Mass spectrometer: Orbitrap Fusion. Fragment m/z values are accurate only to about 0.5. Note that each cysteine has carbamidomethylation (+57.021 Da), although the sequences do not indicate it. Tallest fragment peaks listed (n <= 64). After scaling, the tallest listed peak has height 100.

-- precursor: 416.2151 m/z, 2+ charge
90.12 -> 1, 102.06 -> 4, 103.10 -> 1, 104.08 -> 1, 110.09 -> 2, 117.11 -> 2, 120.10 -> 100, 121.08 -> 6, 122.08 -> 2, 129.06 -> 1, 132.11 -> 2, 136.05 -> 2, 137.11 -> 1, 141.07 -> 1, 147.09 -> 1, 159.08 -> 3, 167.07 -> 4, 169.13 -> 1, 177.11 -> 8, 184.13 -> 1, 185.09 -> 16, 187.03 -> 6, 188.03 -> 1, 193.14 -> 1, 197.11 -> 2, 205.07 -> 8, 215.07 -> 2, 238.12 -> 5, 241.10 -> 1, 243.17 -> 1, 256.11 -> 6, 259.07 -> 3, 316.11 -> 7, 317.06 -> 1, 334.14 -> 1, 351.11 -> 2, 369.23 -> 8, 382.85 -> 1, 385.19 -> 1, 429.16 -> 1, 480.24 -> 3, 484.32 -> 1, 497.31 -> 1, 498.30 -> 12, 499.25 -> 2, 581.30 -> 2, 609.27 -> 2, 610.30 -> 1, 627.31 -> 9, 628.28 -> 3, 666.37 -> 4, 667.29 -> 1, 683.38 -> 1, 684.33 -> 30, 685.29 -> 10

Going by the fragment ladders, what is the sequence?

The precursor sits at m/z 416.2151 with charge 2+, so the neutral mass is 830.416 Da.

From the C-terminus, the y series, with water plus one proton (19.018) as its origin:
y 185.09: +166.07 = a gap, not read here
y 256.11: +71.02 = A
y 369.23: +113.12 = L/I
y 498.30: +129.07 = E
y 627.31: +129.01 = E
y 684.33: +57.02 = G
Remainder from the last y ion to MH+: 147.09 = F

These singly charged ions give only part of the sequence: FGEELA{166.07}. Leu and Ile weigh the same, so both are written L.

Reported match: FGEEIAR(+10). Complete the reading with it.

- R(+10): calculated 166.109, observed 166.07
Total: 830.416 Da calculated, 830.416 Da from the precursor.

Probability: 99%
Peak assignments: 167.07 = y1-H2O | 177.11 = a2 | 185.09 = y1 | 187.03 = b2-H2O | 205.07 = b2 | 238.12 = y2-H2O | 256.11 = y2 | 316.11 = b3-H2O | 369.23 = y3 | 480.24 = y4-H2O | 498.30 = y4 | 499.25 = y4 isotope | 609.27 = y5-H2O | 627.31 = y5 | 628.28 = y5 isotope | 666.37 = y6-H2O | 684.33 = y6 | 685.29 = y6 isotope